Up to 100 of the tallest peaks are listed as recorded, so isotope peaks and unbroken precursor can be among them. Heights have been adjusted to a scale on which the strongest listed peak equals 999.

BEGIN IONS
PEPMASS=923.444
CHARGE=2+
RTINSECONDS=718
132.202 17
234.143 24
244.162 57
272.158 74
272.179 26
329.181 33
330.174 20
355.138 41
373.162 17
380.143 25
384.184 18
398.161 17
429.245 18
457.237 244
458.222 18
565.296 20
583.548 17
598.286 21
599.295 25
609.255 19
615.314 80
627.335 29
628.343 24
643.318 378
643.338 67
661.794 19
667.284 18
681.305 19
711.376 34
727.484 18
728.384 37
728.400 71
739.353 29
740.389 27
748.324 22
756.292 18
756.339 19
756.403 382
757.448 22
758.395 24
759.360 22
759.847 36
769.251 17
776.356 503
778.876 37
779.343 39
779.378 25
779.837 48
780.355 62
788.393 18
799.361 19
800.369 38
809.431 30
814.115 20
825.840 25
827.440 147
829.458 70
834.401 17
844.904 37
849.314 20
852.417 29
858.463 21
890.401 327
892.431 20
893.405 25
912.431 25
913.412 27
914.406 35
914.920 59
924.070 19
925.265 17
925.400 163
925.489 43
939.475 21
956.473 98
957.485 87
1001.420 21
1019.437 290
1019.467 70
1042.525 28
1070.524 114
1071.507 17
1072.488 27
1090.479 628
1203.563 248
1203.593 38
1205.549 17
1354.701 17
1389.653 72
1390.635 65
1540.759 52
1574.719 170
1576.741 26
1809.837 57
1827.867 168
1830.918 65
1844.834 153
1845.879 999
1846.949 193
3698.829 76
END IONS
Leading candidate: (+57.02)-TLGQWIAENPDC(+57.02)LGSK 0.75
Precursor neutral mass: 1844.873 Da
Identified fragments:
m/z 234.143: y2
m/z 776.356: y7
m/z 890.401: y8
m/z 1019.437: y9
m/z 1090.479: y10
m/z 1203.563: y11
m/z 1389.653: y12
m/z 759.360: y13^2+
m/z 1574.719: y14
m/z 272.158: b2
m/z 329.181: b3
m/z 457.237: b4
m/z 643.318: b5
m/z 756.403: b6
m/z 827.440: b7
m/z 956.473: b8
m/z 1070.524: b9
m/z 1001.420: y9-18
m/z 779.343: y14-17^2+
m/z 809.431: b7-18
m/z 244.162: a2
m/z 429.245: a4
m/z 1042.525: a9
m/z 914.920: prec-17^2+
m/z 1845.879: prec

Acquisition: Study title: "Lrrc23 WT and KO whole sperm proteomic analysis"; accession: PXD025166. Taxonomy: Mus musculus. Sample conditions: material: sperm; genotype: wild type; extract: urea lysate, trypsin digest. Proteins were subjected to digestion with trypsin. The measurements were made on timsTOF Pro.